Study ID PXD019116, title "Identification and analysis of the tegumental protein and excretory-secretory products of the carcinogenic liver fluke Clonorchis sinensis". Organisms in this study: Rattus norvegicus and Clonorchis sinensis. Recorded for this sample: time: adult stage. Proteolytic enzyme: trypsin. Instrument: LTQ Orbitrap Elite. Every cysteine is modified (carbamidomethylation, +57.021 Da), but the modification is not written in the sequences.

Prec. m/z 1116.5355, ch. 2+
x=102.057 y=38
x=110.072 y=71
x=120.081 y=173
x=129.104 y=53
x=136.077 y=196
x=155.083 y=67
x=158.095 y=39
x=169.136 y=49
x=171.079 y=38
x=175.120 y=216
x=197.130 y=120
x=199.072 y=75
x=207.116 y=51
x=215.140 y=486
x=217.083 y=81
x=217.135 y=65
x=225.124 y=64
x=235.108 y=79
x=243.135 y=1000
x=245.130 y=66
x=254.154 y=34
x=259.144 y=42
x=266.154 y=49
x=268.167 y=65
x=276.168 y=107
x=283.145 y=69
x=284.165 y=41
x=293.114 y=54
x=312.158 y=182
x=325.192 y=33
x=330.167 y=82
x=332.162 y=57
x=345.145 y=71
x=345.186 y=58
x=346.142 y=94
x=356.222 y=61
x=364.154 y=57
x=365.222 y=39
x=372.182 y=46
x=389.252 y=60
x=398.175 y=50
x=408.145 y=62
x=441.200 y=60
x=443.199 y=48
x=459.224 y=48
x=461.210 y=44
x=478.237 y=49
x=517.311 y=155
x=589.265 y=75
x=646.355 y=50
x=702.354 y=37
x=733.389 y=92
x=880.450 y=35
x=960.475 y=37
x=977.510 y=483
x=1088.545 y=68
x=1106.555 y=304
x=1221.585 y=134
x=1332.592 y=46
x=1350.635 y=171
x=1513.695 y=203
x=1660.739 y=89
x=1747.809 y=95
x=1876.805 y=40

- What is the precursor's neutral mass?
  The m/z less the proton mass (1.00728), all multiplied by 2, is 2231.056 Da.

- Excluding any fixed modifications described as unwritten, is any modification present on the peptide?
  The answer is no.

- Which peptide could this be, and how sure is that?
  1. LEIESFYEDEPFSEQITR, probability 99%

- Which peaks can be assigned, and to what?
  y(1) 175.120, y(2) 276.168, y(3) 389.252, y(4) 517.311, y(5) 646.355, y(6) 733.389, y(7) 880.450, y(8) 977.510, y(9) 1106.555, y(10) 1221.585, y(11) 1350.635, y(12) 1513.695, y(13) 1660.739, y(14) 1747.809, y(15) 1876.805, b(2) 243.135, b(3) 356.222, y(1)-17 158.095, y(2)-17 259.144, y(8)-17 960.475, y(9)-18 1088.545, y(11)-18 1332.592, b(2)-18 225.124, a(2) 215.140, internal ES-18 199.072, internal SF-28 207.116, internal ES 217.083, internal PF-28 217.135, internal SF 235.108, internal PF 245.130, internal YE 293.114, internal IES-18 312.158, internal IES 330.167, internal PFS 332.162, internal SEQ 345.145, internal ESF-18 346.142, internal ESF 364.154, internal SFY 398.175, internal YED 408.145, internal PFSEQ 589.265, internal PFSEQI 702.354, E immonium 102.057, F immonium 120.081, Y immonium 136.077

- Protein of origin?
  Endoplasmic reticulum chaperone BIP (CSKR_106420, A0A8T1MEB5, Clonorchis sinensis), residues 305 to 322; it is shared, with other genes numbering 1.

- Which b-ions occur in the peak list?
  b2 and b3.